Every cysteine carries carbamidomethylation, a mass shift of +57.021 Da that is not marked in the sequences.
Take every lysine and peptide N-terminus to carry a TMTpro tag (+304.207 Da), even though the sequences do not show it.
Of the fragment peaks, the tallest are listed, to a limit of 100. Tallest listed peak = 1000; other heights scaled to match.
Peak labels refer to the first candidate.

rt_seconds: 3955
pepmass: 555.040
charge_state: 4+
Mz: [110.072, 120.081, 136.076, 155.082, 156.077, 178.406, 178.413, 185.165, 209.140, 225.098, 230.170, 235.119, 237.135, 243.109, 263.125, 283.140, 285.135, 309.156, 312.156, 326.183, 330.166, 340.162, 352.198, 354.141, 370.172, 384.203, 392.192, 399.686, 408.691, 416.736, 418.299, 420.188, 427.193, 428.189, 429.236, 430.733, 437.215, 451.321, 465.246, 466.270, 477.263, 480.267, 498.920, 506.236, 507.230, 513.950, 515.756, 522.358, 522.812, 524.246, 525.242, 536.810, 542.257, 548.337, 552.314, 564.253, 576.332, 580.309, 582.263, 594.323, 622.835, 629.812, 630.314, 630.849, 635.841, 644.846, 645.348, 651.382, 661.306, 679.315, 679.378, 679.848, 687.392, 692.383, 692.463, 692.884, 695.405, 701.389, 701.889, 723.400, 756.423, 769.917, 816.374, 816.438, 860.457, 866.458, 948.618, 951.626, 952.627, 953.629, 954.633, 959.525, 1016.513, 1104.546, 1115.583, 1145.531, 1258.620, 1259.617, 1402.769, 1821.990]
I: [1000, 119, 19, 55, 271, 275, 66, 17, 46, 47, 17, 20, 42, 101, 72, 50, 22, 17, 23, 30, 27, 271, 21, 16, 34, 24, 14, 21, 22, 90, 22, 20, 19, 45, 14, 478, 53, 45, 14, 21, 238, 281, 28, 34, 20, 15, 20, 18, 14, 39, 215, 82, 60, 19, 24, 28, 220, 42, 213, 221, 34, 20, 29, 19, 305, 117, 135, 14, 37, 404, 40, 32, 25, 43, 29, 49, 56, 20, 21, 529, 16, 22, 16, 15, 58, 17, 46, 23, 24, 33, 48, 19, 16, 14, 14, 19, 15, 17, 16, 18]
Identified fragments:
y1 +H	156.077
y2 +S	243.109
y4 +GQ	428.189
y5 +P	525.242
y5²⁺	263.125
y6 +G	582.263
y7 +P	679.315
y7²⁺	340.162
y8 +H	816.374
y8²⁺	408.691
y10²⁺ +TL	515.756
y11 +D	1145.531
y12 +L	1258.620
y12²⁺	629.812
y14³⁺ +HV	498.920
b2 +GD	477.263
b3 +V	576.332
b4 +F	723.400
b5 +H	860.457
b5²⁺	430.733
b6 +V	959.525
b6²⁺	480.267
b7²⁺ +L	536.810
b8²⁺ +D	594.323
b9²⁺ +T	644.846
b10²⁺ +L	701.389
b11²⁺ +H	769.917
y2-H2O	225.098
y3-NH3	354.141
y5-H2O	507.230
y6-H2O	564.253
y7-H2O	661.306
y8-H2O²⁺	399.686
b9-H2O²⁺	635.841
b10-H2O²⁺	692.383
a3	548.337
a4	695.405
int PG	155.082
int HV-CO	209.140
int HP	235.119
int HV	237.135
int PGQ	283.140
int FH	285.135
int PGPG	309.156
int LDT-H2O	312.156
int LDT	330.166
int TLH	352.198
int PGQS	370.172
int VFH	384.203
int VLDT	429.236
int PGPGQ	437.215
int HVLD	465.246
int PGPGQS	524.246
immonium H	110.072
immonium F	120.081
y12²⁺ isotope	630.314
b9²⁺ isotope	645.348
b10-H2O²⁺ isotope	692.884
b10²⁺ isotope	701.889
y12 isotope	1259.617
First choice: GDVFHVLDTLHPGPGQSH
Estimated probability: 99%
PTMs: only the fixed ones | Calculated monoisotopic mass: 2216.1299 Da | Bond coverage: 15 of 17 | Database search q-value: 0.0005 | From protein: Tight junction protein ZO-3 (TJP3, O95049) | Location: 499-516 | Protein's organism: Homo sapiens | Cleavage: one end was not made by the enzyme

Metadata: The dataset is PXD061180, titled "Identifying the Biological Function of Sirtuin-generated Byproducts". Organism of origin: Homo sapiens. Recorded for this sample: strain: HCT116; material: cell lysate; extract: soluble fraction after 48-58 °C heat gradient; multiplexed treatments: water control, O-acetyl-ADP-ribose, ADP-ribose, nicotinamide, NAD, AMP (1 mM each). Protease used: trypsin. Instrument used: Orbitrap Fusion Lumos. Fragmentation used: HCD.